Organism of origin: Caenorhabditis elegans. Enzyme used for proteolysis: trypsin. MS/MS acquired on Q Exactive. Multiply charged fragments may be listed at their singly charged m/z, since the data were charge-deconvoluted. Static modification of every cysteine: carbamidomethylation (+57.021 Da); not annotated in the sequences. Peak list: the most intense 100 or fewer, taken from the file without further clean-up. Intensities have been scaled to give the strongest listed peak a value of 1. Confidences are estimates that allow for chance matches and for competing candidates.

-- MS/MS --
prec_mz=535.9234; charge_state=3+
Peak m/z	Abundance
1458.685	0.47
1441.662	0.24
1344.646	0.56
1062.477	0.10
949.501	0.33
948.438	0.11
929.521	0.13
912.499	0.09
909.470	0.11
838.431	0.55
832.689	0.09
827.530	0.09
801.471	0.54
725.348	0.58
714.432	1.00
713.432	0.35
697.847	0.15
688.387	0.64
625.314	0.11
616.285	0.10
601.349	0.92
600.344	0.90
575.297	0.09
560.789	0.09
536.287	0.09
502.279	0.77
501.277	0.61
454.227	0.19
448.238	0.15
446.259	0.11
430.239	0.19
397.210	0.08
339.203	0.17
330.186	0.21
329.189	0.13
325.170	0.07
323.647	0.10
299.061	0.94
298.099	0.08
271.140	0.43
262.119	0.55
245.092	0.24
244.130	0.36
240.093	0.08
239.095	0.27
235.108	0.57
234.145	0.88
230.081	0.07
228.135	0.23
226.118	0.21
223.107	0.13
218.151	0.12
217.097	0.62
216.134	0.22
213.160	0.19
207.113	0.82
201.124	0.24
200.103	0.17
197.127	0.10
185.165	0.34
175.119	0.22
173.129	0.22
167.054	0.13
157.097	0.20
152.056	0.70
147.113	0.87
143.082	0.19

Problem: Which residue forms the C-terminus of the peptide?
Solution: Lysine (K)

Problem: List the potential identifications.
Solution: FNLFREESEGYSK
Confidence: secure, 99%

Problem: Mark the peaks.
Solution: 147.113 [y1], 234.145 [y2], 397.210 [y3], 454.227 [y4], 616.285 [y10++], 1344.646 [y11], 1458.685 [y12], 262.119 [b2], 216.134 [y2-H2O], 245.092 [b2-NH3]

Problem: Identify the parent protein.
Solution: THO complex subunit 2 (thoc-2, Q18033), residues 113 to 125.

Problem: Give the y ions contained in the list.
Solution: y1, y2, y3, y4, y10, y11 and y12.

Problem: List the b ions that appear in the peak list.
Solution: b2.